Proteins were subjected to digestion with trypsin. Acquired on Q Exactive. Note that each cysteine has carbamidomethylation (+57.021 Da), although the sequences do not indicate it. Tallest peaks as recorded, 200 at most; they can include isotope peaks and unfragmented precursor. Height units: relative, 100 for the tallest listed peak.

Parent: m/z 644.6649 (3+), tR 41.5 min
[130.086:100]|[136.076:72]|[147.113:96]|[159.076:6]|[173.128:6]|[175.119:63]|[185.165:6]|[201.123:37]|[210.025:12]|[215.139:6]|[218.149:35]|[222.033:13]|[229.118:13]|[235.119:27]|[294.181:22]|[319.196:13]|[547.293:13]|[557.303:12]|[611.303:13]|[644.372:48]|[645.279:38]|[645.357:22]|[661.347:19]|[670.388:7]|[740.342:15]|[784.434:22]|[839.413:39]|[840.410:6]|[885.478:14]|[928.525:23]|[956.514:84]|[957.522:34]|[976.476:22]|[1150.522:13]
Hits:
1) ERGITINTAHVEYETAK (confidence 0.99)
Modified residues: none
Theoretical neutral mass: 1930.9749 Da
Bonds covered: 11 of 16
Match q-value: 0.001
Matched peaks:
mz,ion
147.11,y1+
218.15,y2+
319.20,y3+
611.30,y5+
740.34,y6+
839.41,y7+
976.48,y8+
557.30,b5+
670.39,b6+
784.43,b7+
885.48,b8+
956.51,b9+
547.29,b10++
661.35,b12++
130.09,y1-NH3+
201.12,y2-NH3+
928.53,a9+
215.14,int IT
229.12,int VE
136.08,imm(Y)
840.41,y7+ M+1
957.52,b9+ M+1